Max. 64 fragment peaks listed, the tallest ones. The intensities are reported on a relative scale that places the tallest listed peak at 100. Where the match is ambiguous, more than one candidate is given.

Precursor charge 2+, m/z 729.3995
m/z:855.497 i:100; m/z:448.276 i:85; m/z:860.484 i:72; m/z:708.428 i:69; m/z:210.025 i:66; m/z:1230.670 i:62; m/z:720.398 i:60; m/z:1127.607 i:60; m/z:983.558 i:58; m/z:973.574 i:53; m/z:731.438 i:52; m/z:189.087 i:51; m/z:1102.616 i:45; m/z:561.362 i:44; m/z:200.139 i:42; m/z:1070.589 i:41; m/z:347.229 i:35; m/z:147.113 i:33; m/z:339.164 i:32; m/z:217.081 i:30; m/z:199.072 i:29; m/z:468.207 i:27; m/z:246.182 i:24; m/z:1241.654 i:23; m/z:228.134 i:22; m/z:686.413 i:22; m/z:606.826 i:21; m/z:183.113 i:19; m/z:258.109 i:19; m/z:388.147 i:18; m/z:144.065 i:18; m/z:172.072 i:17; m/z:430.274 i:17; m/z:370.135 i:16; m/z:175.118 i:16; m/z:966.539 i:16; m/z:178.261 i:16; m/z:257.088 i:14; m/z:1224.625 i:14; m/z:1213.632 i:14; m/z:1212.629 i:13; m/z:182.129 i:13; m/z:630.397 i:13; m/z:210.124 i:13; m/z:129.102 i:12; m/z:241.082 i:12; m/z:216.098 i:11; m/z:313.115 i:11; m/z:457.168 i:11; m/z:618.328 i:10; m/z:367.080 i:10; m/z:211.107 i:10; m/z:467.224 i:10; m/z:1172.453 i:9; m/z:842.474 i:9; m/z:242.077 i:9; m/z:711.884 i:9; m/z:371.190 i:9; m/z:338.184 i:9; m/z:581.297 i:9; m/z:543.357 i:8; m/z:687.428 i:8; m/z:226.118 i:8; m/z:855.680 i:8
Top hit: QVQELETSLAALR, near certain, 99%
Bond coverage: 9 of 12 | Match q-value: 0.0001 | Protein: Golgin subfamily A member 2 (Golga2, Q921M4) | Protein positions: 431-443 | Protein's organism: Mus musculus | Neutral mass: 1456.784 Da | Order not fixed by the main ion series: Q1-V2, A10-L12
Fragment matches:
m/z:855.497 i:100 id:?; m/z:448.276 i:85 id:?; m/z:860.484 i:72 id:y8; m/z:708.428 i:69 id:?; m/z:210.025 i:66 id:?; m/z:1230.670 i:62 id:y11; m/z:720.398 i:60 id:p-H2O^2; m/z:1127.607 i:60 id:?; m/z:983.558 i:58 id:?; m/z:973.574 i:53 id:y9; m/z:731.438 i:52 id:y7; m/z:189.087 i:51 id:?; m/z:1102.616 i:45 id:y10; m/z:561.362 i:44 id:?; m/z:200.139 i:42 id:a2; m/z:1070.589 i:41 id:?; m/z:347.229 i:35 id:?; m/z:147.113 i:33 id:?; m/z:339.164 i:32 id:b3-NH3; m/z:217.081 i:30 id:?; m/z:199.072 i:29 id:?; m/z:468.207 i:27 id:b4-NH3; m/z:246.182 i:24 id:?; m/z:1241.654 i:23 id:?; m/z:228.134 i:22 id:b2; m/z:686.413 i:22 id:?; m/z:606.826 i:21 id:y11-H2O^2; m/z:183.113 i:19 id:?; m/z:258.109 i:19 id:?; m/z:388.147 i:18 id:?; m/z:144.065 i:18 id:?; m/z:172.072 i:17 id:?; m/z:430.274 i:17 id:y4; m/z:370.135 i:16 id:?; m/z:175.118 i:16 id:y1; m/z:966.539 i:16 id:?; m/z:178.261 i:16 id:?; m/z:257.088 i:14 id:?; m/z:1224.625 i:14 id:?; m/z:1213.632 i:14 id:y11-NH3; m/z:1212.629 i:13 id:?; m/z:182.129 i:13 id:?; m/z:630.397 i:13 id:y6; m/z:210.124 i:13 id:b2-H2O; m/z:129.102 i:12 id:?; m/z:241.082 i:12 id:?; m/z:216.098 i:11 id:?; m/z:313.115 i:11 id:?; m/z:457.168 i:11 id:?; m/z:618.328 i:10 id:?; m/z:367.080 i:10 id:?; m/z:211.107 i:10 id:b2-NH3; m/z:467.224 i:10 id:b4-H2O; m/z:1172.453 i:9 id:?; m/z:842.474 i:9 id:y8-H2O; m/z:242.077 i:9 id:?; m/z:711.884 i:9 id:?; m/z:371.190 i:9 id:int(QEL); m/z:338.184 i:9 id:b3-H2O; m/z:581.297 i:9 id:b5-NH3; m/z:543.357 i:8 id:y5; m/z:687.428 i:8 id:?; m/z:226.118 i:8 id:?; m/z:855.680 i:8 id:?
Another precursor seems to contribute: DTNGSQFFITTVK [z=2] - 147.11 -> y1, 217.08 -> b2, 246.18 -> y2, 347.23 -> y3, 388.15 -> b4, 448.28 -> y4, 561.36 -> y5, 708.43 -> y6, 855.50 -> y7, 983.56 -> y8, 1070.59 -> y9, 1127.61 -> y10, 1241.65 -> y11

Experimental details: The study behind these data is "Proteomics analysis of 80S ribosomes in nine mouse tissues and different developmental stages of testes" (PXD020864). Organism(s): Mus musculus. Sample conditions: material: liver; time: adult; extract: 80S ribosome (monosome) proteins. The peptides result from digestion with trypsin. Instrument and fragmentation method: Orbitrap Fusion Lumos, HCD.